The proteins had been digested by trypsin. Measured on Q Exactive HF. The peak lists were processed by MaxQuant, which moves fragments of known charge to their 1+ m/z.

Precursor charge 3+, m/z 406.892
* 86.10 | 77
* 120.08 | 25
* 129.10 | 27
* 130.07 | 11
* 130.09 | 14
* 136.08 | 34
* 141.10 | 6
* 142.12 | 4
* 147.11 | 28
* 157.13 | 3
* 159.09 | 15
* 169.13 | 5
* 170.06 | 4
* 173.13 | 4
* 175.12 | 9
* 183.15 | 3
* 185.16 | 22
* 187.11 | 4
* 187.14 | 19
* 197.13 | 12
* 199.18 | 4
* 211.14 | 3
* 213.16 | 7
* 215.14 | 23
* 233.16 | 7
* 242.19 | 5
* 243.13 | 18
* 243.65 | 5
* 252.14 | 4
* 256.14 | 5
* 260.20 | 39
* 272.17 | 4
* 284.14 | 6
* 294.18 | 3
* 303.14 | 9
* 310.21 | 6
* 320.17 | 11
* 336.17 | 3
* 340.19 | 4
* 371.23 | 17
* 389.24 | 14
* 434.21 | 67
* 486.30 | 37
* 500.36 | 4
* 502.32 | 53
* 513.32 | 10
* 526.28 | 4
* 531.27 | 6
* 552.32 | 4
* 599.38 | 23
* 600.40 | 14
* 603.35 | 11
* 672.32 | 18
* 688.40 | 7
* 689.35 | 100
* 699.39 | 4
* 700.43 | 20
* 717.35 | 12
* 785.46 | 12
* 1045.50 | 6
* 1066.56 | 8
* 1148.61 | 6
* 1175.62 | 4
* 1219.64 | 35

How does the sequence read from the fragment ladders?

In neutral form, the 3+ precursor at m/z 406.892 has a mass of 1217.654 Da.

From the C-terminus, the y series, with water plus one proton (19.018) as its origin:
y1 147.11: +128.09 = K
y2 260.20: +113.09 = L/I
y3 389.24: +129.04 = E
y4 502.32: +113.08 = L/I
y5 688.40: +186.08 = W
y6 785.46: +97.06 = P
Whole peptide (MH+) minus the last y ion: 433.20 = an unread stretch

The b-ion series, read from the N-terminus, with a start of 1.007 (one proton):
b2 320.17: +319.16 = maybe R + Y; order not shown
b3 434.21: +114.04 = N
b4 531.27: +97.06 = P
b5 717.35: +186.08 = W

What the steps support is (319.16 Da)NPWLELK; they leave the rest open. I and L are not distinguished.

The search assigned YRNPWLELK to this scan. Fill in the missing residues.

YR accounts for the 319.16 gap (calc. 319.164).
Peptide mass: 1217.656 Da (calculated).

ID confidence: 99%
Labelled peaks:
86.10  immonium L/I
129.10  y1-H2O
130.09  y1-NH3
136.08  immonium Y
147.11  y1
159.09  immonium W
215.14  int. LE-CO
242.19  y2-H2O
243.13  int. LE
256.14  int. PW-CO
260.20  y2
284.14  int. PW
303.14  b2-NH3
320.17  b2
371.23  y3-H2O
389.24  y3
434.21  b3
502.32  y4
531.27  b4
688.40  y5
689.35  a5
717.35  b5
785.46  y6